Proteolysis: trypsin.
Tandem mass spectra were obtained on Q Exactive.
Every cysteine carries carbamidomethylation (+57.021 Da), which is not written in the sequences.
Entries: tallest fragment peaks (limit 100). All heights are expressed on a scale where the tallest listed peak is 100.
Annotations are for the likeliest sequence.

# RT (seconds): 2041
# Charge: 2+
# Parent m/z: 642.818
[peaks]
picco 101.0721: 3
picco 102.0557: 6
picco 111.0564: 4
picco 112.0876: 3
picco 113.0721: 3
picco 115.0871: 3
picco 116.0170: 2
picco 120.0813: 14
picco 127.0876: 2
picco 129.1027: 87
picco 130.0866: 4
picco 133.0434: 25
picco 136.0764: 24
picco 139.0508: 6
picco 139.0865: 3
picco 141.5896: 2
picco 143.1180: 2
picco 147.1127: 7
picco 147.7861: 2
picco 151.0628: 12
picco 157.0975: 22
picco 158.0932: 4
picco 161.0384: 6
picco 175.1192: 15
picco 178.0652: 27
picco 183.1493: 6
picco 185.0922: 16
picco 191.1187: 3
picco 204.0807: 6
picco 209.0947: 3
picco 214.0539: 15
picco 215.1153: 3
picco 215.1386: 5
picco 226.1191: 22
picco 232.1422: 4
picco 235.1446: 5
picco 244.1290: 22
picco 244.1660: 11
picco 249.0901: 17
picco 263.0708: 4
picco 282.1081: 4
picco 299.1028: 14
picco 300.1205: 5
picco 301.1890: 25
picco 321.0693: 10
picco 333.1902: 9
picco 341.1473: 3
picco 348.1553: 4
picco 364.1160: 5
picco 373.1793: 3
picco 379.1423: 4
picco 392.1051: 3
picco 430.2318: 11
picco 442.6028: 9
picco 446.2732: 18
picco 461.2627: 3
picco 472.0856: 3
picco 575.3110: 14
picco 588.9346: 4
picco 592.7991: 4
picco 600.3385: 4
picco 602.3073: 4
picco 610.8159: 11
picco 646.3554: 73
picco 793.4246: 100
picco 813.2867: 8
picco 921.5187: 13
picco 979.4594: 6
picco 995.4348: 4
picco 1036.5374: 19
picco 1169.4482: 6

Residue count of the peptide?
Its length is 11 residues.

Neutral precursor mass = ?
Evaluating 2 × (m/z − 1.00728) gives 1283.621 Da.

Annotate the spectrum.
793.42	y7
646.36	y6
1036.54	y9
446.27	y4
249.09	b2
185.09	b2-CH4SO
175.12	y1
120.08	imm F
575.31	y5
921.52	y8
610.82	prec-CH4SO²⁺
333.19	y3
102.06	imm E
300.12	b3-CH4SO
364.12	b3
348.16	int. FAE
158.09	y1-NH3
232.14	y2
461.26	y8²⁺
215.12	y2-NH3
112.09	imm R-NH3

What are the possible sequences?
TM[+15.9949]DKFAELTGR
Certainty: 99%
Further peaks fit a co-eluting peptide: CCAADDKEACFAVEGPK (3+, m/z 643.27): y1 147.11, y2 244.17, y3 301.19, b2 321.07, b3 392.11, y4 430.23, y6 600.34